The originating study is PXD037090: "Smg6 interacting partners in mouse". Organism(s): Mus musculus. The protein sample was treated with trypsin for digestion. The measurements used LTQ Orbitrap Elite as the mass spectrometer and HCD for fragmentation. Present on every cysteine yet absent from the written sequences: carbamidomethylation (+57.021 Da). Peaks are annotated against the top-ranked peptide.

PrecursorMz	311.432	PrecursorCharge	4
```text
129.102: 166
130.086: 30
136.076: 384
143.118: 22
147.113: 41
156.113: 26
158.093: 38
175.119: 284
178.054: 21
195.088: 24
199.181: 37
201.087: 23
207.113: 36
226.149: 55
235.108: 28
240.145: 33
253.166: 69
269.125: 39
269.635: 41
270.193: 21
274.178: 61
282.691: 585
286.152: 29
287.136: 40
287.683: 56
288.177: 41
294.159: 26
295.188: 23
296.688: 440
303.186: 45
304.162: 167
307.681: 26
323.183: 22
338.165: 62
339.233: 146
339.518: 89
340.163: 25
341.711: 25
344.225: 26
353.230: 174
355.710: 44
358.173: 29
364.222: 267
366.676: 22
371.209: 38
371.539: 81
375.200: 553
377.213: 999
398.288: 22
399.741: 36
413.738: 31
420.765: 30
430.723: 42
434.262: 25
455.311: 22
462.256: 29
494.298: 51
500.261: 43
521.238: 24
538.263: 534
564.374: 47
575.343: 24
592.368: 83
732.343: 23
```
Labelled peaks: 377.21 [y(9)^3]; 375.20 [y(3)]; 538.26 [y(4)]; 136.08 [imm Y]; 175.12 [y(1)]; 353.23 [b(6)^2]; 304.16 [y(2)]; 339.52 [y(8)^3]; 338.17 [y(5)^2]; 500.26 [y(8)-17^2]; 430.72 [y(7)^2]; 269.64 [y(4)^2]; 287.14 [y(2)-17]; 158.09 [y(1)-17]; 199.18 [a(2)]; 207.11 [int YA-28]; 358.17 [y(3)-17]; 286.15 [y(2)-18]; 235.11 [int YA]; 344.23 [b(6)-18^2]; 195.09 [int GH]; 521.24 [y(4)-17]; 201.09 [int AE]; 732.34 [y(6)]; 455.31 [int LRKG]; 398.29 [int LRK]; 323.18 [int KGH]; 366.68 [y(6)^2]; 270.19 [int LR]
ID: LLRKGHYAER (prob. 99%)
Molecular formula: C55H91N19O14 | Intensity explained: 58% | Taxon: Mus musculus | Stretches of unproven order: none